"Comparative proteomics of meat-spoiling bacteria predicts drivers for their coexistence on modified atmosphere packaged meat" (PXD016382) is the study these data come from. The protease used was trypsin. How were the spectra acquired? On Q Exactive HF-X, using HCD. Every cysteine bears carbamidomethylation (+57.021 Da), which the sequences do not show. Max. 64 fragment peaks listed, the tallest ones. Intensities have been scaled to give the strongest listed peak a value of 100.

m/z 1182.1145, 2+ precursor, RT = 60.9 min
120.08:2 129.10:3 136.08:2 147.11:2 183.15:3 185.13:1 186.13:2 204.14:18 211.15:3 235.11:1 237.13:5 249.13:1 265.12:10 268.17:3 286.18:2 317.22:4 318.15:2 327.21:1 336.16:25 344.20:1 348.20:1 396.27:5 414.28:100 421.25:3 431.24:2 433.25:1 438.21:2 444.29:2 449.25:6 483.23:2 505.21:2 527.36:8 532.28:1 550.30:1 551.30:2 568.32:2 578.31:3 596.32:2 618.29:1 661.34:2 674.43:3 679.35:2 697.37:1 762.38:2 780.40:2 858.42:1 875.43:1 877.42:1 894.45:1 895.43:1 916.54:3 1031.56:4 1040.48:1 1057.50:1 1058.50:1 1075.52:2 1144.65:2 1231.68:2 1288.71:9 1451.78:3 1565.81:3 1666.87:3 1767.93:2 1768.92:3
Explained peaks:
147.11,y1 +K
204.14,y2 +G
317.22,y3 +L
414.28,y4 +P
527.36,y5 +I
674.43,y6 +F
916.54,y8 +NQ
1031.56,y9 +D
1144.65,y10 +I
1231.68,y11 +S
1288.71,y12 +G
1451.78,y13 +Y
1565.81,y14 +N
1666.87,y15 +T
1767.93,y16 +T
265.12,b2 +TY
336.16,b3 +A
449.25,b4 +L
596.32,b5 +F
1075.52,b9
129.10,y1-H2O
186.13,y2-H2O
396.27,y4-H2O
318.15,b3-H2O
431.24,b4-H2O
578.31,b5-H2O
679.35,b6-H2O
780.40,b7-H2O
894.45,b8-H2O
895.43,b8-NH3
1057.50,b9-H2O
1058.50,b9-NH3
237.13,a2
421.25,a4
568.32,a5
183.15,internal IP-CO
185.13,internal AL
211.15,internal IP
235.11,internal YA
249.13,internal FT
268.17,internal PLG
348.20,internal YAL
433.25,internal ALFT
120.08,immonium F
136.08,immonium Y
1768.92,y16 iso1
Best candidate: TYALFTTNYGSIDNQFIPLGK 99%
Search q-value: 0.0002; Neutral mass: 2362.214 Da